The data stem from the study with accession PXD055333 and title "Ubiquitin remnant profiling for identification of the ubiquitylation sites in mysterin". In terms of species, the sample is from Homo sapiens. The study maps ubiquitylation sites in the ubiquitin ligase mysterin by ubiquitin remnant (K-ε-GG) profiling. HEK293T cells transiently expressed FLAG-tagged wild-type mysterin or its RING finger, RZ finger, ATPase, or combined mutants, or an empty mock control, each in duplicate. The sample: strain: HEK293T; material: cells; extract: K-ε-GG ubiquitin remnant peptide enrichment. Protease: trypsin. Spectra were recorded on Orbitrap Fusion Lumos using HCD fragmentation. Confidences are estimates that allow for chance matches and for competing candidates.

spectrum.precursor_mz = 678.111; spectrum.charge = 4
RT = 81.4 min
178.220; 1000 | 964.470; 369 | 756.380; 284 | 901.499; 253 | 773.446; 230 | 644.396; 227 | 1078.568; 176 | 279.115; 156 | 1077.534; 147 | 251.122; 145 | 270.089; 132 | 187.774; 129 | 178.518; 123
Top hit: AAGGGSYK[GG]GHVDILAPTVQELAALEK (uncertain)
Observed mass: 2708.415 Da
Peak annotations: y6 at 644.396 | b15²⁺ at 756.380 | y7 at 773.446 | y8 at 901.499